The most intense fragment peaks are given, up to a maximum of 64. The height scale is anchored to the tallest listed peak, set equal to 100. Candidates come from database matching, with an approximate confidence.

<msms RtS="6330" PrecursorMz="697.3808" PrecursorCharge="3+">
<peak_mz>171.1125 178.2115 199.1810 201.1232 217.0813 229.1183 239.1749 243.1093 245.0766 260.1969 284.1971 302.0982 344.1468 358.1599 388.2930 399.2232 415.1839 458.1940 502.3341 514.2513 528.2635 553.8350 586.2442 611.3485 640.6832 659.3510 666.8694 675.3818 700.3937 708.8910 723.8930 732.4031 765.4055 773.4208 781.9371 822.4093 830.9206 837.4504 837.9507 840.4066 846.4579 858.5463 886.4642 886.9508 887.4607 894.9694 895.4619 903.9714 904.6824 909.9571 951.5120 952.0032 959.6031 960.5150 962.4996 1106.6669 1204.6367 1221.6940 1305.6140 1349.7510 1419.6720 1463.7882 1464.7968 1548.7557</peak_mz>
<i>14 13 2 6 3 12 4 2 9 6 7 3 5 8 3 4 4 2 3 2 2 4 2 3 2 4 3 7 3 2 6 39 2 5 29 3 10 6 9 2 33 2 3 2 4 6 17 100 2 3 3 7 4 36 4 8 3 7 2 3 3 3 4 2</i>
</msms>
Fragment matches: 260.20 (y2); 388.29 (y3); 502.33 (y4); 858.55 (y7); 959.60 (y8); 1106.67 (y9); 553.84 (y9^2+); 1221.69 (y10); 611.35 (y10^2+); 1349.75 (y11); 675.38 (y11^2+); 1463.79 (y12); 732.40 (y12^2+); 781.94 (y13^2+); 846.46 (y14^2+); 903.97 (y15^2+); 960.52 (y16^2+); 171.11 (b2); 284.20 (b3); 399.22 (b4); 528.26 (b5); 666.87 (y11-NH3^2+); 723.89 (y12-NH3^2+); 773.42 (y13-NH3^2+); 837.45 (y14-H2O^2+); 837.95 (y14-NH3^2+); 894.97 (y15-H2O^2+); 895.46 (y15-NH3^2+); 951.51 (y16-H2O^2+); 952.00 (y16-NH3^2+); 201.12 (internal ID-CO); 217.08 (internal DE-CO); 229.12 (internal ID); 243.11 (internal NQ); 245.08 (internal DE); 344.15 (internal DEV); 358.16 (internal IDE); 1464.80 (y12 13C)
Possible identities:
  GLIDEVNQDFTSRINKLK (99%)
PTMs: none | Chemical formula: C91H152N26O30 | Theoretical neutral mass: 2089.1168 Da | Intensity explained: 83% | Order taken from the database: G1-L2, S12-I14, L17-K18

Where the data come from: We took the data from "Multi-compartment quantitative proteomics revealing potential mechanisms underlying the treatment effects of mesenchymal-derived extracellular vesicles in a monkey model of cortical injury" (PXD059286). The specimen is from Macaca mulatta. High Select depletion of abundant plasma proteins, detergent-cocktail extraction, precipitation and on-pellet trypsin digestion (SEPOD); nano-LC on 65 cm CSH C18 column, 180 min gradient, Orbitrap Fusion Lumos DDA, 240k MS1, HCD MS2 in Orbitrap. Sample details: material: depleted plasma; health: cortical injury of primary motor cortex; time: 14 days after injury (before second infusion). Proteins were proteolysed with trypsin. Acquisition: HCD on Orbitrap Fusion Lumos.